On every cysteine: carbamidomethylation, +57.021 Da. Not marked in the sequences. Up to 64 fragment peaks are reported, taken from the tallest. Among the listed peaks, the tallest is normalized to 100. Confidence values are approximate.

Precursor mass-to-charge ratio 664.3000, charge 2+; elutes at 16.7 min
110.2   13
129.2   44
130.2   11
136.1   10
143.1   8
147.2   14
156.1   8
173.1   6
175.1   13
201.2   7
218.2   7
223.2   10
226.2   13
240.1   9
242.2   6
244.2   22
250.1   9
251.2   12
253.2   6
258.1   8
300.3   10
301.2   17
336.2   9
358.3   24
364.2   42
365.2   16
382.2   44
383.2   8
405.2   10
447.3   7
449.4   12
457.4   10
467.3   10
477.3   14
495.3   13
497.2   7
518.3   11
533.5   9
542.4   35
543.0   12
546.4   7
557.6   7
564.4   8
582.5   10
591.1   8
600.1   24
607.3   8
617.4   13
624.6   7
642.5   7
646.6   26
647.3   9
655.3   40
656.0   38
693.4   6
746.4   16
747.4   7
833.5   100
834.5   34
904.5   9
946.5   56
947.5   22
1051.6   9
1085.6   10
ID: EDHLSECVGGPK
ID confidence: very high, 99%
Precursor mass error: -1.5 ppm | Matched intensity: 63% | Bond coverage: 11 of 11 | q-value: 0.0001 | Protein match: VWFA domain-containing protein (A0A913XZF9) | Measured neutral mass: 1326.585 Da | Stretches of unproven order: none
Assignments:
110.2 Imm-H
129.2 y(1)-H2O
147.2 y(1)
226.2 y(2)-H2O
244.2 y(2)
301.2 y(3)
358.3 y(4)
364.2 b(3)-H2O
382.2 b(3)
383.2 b(3) M+1
457.4 y(5)
467.3 a(4)
477.3 b(4)-H2O
495.3 b(4)
542.4 y(10)²⁺
564.4 b(5)-H2O
600.1 y(11)²⁺
617.4 y(6)
655.3 precursor-H2O²⁺
693.4 b(6)-H2O
746.4 y(7)
747.4 y(7) M+1
833.5 y(8)
834.5 y(8) M+1
946.5 y(9)
947.5 y(9) M+1

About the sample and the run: The sample under study is from Exaiptasia diaphana. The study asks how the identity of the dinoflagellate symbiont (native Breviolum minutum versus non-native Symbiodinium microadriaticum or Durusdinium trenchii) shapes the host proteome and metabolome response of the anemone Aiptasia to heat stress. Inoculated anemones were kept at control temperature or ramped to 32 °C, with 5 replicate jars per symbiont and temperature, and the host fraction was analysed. The proteins were cleaved with trypsin. The instrument in this experiment was Orbitrap Fusion Lumos; ions were fragmented by HCD. Expect fragment mass errors of up to 0.5 m/z.